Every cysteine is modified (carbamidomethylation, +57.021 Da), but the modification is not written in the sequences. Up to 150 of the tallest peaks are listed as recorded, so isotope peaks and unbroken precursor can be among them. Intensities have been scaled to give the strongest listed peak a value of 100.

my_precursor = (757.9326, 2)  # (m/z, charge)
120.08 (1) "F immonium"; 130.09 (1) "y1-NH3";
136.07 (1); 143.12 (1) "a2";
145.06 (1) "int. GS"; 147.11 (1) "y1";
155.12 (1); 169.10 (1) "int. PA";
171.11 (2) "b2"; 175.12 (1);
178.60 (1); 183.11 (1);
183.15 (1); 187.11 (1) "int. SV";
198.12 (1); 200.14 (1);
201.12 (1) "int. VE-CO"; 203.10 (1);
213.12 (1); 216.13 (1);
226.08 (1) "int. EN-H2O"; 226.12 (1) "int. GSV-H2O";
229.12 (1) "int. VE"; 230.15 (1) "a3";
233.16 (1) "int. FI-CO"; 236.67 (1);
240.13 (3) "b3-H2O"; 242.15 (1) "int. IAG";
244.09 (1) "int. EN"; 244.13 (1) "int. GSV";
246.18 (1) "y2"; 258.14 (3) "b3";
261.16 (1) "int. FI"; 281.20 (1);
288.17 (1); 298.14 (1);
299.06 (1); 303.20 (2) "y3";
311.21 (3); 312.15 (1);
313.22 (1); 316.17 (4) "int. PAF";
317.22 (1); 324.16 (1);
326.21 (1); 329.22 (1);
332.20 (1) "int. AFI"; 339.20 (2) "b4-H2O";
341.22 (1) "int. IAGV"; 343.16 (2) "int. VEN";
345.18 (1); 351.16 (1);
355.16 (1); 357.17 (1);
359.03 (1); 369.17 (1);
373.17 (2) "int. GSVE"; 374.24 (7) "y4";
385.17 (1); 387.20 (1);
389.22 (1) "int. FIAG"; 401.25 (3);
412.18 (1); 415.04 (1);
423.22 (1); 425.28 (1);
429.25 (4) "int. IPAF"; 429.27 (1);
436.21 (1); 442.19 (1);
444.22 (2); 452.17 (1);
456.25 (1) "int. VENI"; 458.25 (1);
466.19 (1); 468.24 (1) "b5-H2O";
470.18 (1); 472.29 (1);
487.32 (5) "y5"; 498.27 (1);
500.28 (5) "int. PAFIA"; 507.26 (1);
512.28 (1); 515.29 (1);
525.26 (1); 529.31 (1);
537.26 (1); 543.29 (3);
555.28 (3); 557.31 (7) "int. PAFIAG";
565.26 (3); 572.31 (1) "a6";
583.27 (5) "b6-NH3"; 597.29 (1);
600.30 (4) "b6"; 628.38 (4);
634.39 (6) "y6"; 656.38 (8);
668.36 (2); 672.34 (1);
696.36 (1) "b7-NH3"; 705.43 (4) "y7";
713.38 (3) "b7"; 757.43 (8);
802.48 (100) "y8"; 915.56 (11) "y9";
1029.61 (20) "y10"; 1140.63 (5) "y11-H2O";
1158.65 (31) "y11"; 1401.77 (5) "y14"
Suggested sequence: IGSVENIPAFIAGVK
Confidence: 99%
Modifications: none; Chemical formula: C70H115N17O20; Matched intensity: 80%; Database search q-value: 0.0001; Protein: Citrate synthase (CHLRE_03g149100v5, A0A2K3DVJ7); Taxon: Chlamydomonas reinhardtii; Neutral mass: 1513.851 Da

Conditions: Sample origin: Chlamydomonas reinhardtii. Conditions of this sample: material: cells, membrane-enriched pellet; treatment: control (UV-B blocked); time: 16 h; medium: High Salt Medium. Cleaved with trypsin. Acquisition was done on Q Exactive HF.